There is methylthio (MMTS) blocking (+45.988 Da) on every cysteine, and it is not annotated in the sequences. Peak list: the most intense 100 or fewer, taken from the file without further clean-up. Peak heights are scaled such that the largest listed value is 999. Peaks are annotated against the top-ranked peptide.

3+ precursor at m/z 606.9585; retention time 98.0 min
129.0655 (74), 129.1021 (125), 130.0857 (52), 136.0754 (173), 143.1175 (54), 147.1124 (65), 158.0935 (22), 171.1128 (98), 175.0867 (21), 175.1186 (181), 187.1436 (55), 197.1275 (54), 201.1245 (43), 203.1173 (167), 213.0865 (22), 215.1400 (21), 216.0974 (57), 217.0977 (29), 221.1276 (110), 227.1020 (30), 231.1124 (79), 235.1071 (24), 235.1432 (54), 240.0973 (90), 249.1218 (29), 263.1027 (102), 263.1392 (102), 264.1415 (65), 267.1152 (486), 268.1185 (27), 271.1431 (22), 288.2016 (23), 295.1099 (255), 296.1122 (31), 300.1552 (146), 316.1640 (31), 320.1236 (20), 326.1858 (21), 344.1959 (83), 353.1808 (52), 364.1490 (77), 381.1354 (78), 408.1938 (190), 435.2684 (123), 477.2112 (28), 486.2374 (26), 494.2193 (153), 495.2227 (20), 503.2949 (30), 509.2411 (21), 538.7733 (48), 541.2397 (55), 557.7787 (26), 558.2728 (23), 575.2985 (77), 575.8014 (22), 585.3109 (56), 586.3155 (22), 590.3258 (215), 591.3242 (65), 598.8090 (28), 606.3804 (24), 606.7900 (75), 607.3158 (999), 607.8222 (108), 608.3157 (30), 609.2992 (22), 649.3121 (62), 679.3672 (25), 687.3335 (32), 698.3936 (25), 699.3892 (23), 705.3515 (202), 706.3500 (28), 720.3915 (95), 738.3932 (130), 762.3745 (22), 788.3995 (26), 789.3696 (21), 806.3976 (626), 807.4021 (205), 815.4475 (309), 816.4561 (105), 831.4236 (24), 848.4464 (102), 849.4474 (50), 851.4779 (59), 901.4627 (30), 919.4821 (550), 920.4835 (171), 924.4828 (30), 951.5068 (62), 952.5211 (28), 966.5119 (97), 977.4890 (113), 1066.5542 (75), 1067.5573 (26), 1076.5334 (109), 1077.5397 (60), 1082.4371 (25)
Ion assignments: 158.0935 = y1-NH3, 175.1186 = y1, 240.0973 = b2-NH3, 353.1808 = b3-NH3, 381.1354 = y3, 477.2112 = b8-H2O^2, 494.2193 = y4, 495.2227 = y4+i, 541.2397 = b9-H2O^2, 557.7787 = y9^2, 720.3915 = y6, 831.4236 = y7-NH3, 848.4464 = y7, 849.4474 = y7+i, 977.4890 = y8
Peptide call: QQLM[Oxidation]STHEQILICGR
P(correct): 90%
PTMs: oxidation on M4 | Molecular formula: C74H127N23O24S3 | Calculated mass: 1817.8586 Da | Precursor mass error: -2.7 ppm | Bond coverage: 7 of 14 | Protein match: Low-affinity Fe(2+) transport protein (FET4, P40988) | Position in protein: 145-159 | Organism: Saccharomyces cerevisiae | Precursor neutral mass: 1817.854 Da

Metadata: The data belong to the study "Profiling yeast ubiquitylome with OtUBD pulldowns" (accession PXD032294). The sample derives from Saccharomyces cerevisiae. Recorded for this sample: material: whole cell lysate, affinity pulldown eluate; medium: YPD; time: mid-exponential phase. Digestion protease: trypsin. Recorded on Q Exactive.